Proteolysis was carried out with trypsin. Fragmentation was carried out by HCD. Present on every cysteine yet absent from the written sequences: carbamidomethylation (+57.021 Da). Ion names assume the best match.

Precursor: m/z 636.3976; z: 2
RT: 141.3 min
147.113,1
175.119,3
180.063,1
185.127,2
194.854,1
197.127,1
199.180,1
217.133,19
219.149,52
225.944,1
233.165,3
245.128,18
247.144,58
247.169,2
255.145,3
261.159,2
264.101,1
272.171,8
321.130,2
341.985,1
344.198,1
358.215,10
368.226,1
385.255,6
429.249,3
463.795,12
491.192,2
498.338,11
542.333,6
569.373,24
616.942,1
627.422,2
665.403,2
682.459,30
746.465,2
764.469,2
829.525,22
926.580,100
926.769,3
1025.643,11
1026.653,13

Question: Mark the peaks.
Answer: 926.580: y8; 247.144: b2; 219.149: a2; 682.459: y6; 569.373: y5; 829.525: y7; 217.133: int PF-CO; 245.128: int PF; 1026.653: y9 isotope; 463.795: y8++; 498.338: y4; 1025.643: y9; 358.215: int PFL; 272.171: y2; 385.255: y3; 542.333: int PFLAL; 429.249: int PFLA; 175.119: y1; 255.145: y2-NH3; 233.165: int FL-CO; 261.159: int FL; 185.127: int LA; 368.226: y3-NH3; 197.127: int VP; 344.198: int VPF

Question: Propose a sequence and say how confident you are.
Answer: FVVPFLALLPR
Est. probability: 99%

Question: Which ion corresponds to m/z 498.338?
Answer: Ion: y4. m/z: 498.338. Corresponds to the last 4 residues (LLPR), charge 1+.

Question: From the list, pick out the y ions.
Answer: y1, y2, y3, y4, y5, y6, y7, y8 and y9.

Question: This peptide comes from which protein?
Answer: Molybdopterin oxidoreductase (B9G79_10815, A0A1Z3N9B4, Bdellovibrio bacteriovorus), residues 305 to 315 (shared; other genes: 3).

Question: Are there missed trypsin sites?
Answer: It has none.